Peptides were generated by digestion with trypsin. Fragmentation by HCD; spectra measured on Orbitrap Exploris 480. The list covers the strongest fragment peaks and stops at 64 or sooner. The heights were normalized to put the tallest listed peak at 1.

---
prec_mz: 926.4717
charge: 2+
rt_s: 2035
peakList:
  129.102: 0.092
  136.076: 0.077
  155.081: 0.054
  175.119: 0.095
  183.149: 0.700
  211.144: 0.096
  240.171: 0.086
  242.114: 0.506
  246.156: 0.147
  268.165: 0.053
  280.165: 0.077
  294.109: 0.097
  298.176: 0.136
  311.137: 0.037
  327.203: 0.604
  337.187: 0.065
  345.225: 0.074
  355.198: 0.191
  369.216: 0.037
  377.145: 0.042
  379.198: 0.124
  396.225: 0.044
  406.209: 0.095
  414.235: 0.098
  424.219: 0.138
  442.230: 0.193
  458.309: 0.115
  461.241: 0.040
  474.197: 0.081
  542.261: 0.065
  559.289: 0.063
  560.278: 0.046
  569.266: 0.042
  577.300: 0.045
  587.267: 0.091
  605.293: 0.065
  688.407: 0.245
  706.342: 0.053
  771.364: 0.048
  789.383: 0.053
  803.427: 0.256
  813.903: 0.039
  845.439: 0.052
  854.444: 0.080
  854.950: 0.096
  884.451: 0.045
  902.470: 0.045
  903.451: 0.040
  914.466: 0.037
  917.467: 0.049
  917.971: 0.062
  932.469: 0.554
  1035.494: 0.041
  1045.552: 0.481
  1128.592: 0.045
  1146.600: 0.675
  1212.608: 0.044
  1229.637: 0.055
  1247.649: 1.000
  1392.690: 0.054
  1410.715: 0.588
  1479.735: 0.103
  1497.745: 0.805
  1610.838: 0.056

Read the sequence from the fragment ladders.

The precursor sits at m/z 926.4717 with charge 2+, so the neutral mass is 1850.929 Da.

y ladder (C-terminus first), start = water + proton (19.018):
y1 175.119: +156.101 = R
y2 246.156: +71.037 = A
y3 345.225: +99.069 = V
y4 458.309: +113.084 = L/I
y 803.427: +345.118 = a gap that this step does not resolve
y 932.469: +129.042 = E
y 1045.552: +113.083 = L/I
y 1146.600: +101.048 = T
y 1247.649: +101.049 = T
y 1410.715: +163.066 = Y
y 1497.745: +87.030 = S
y 1610.838: +113.093 = L/I
What remains between the final y ion and the whole peptide (MH+)? 241.10 = a gap that this step does not resolve

b ladder (N-terminus first), start = proton (1.007):
b 242.114: +241.107 = a gap that this step does not resolve
b 355.198: +113.084 = L/I
b 442.230: +87.032 = S
b 605.293: +163.063 = Y
b 706.342: +101.049 = T

Partial sequence: {241.107}LSYTTLE{345.118}LVAR. Leu and Ile weigh the same, so both are written L.

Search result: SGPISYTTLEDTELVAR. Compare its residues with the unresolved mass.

241.107 Da is SGP, whose residues add up to 241.106.
345.118 Da is DTE, whose residues add up to 345.117.
The whole peptide comes to 1850.926 Da, against 1850.929 measured.

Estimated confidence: almost certain
Annotation: immonium Y = 136.076, GP internal = 155.081, y1 = 175.119, PI-CO internal = 183.149, PI internal = 211.144, b3 = 242.114, y2 = 246.156, GPI internal = 268.165, PIS-H2O internal = 280.165, PIS internal = 298.176, a4 = 327.203, b4-H2O = 337.187, y3 = 345.225, b4 = 355.198, a5 = 414.235, b5-H2O = 424.219, b5 = 442.230, y4 = 458.309, PISY internal = 461.241, a6 = 577.300, b6 = 605.293, b7 = 706.342, b8-H2O = 789.383, y7 = 803.427, y15-H2O++ = 845.439, y15++ = 854.444, y15++ M+1 = 854.950, b9-H2O = 902.470, y8-H2O = 914.466, precursor-H2O++ = 917.467, precursor-H2O++ M+1 = 917.971, y8 = 932.469, y9 = 1045.552, y10-H2O = 1128.592, y10 = 1146.600, y11-H2O = 1229.637, y11 = 1247.649, y12-H2O = 1392.690, y12 = 1410.715, y13-H2O = 1479.735, y13 = 1497.745, y14 = 1610.838